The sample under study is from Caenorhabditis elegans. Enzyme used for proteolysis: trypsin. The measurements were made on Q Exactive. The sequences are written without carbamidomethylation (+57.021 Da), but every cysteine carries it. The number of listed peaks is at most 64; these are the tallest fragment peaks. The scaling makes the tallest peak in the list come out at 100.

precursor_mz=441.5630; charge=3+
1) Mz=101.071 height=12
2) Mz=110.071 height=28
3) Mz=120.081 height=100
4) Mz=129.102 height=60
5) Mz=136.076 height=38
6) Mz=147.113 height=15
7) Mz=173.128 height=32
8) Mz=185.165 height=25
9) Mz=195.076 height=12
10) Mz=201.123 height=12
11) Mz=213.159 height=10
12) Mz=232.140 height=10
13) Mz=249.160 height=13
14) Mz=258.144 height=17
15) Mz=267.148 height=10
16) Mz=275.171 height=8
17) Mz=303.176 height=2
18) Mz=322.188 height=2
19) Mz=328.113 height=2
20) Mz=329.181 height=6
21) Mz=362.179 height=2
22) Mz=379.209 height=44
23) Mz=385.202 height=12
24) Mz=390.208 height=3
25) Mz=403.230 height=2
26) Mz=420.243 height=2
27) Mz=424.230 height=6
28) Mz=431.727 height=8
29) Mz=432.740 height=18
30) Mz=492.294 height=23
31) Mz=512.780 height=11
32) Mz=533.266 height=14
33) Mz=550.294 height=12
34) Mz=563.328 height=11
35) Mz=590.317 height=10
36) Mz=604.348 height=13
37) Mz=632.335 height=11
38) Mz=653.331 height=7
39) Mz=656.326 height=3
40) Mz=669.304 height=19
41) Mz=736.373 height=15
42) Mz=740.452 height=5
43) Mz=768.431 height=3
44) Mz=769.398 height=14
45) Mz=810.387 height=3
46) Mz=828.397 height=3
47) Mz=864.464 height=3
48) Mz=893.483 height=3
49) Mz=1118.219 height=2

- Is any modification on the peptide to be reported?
  Nope.

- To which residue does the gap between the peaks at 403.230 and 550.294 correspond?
  The peaks are 147.064 apart, matching phenylalanine (F) with residue mass 147.068.

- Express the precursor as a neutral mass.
  Take the m/z, subtract 1.00728, multiply what remains by 3, and you get 1321.667 Da.

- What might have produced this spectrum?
  EESIKWFQQK
Reliability: 0.99
Other possibilities: n/a

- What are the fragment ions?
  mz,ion
101.071,imm Q
120.081,imm F
129.102,y1-H2O
147.113,y1
258.144,y2-NH3
275.171,y2
328.113,b3-H2O
403.230,y3
424.230,y6-NH3^2+
432.740,y6^2+
533.266,y4-NH3
550.294,y4
736.373,y5
864.464,y6
Looks chimeric with: FAAHTGATAIFGR, 3+, precursor 440.57. Ions: y2 232.140, y3 379.209, y4 492.294, y5 563.328, b9 828.397, y9 893.483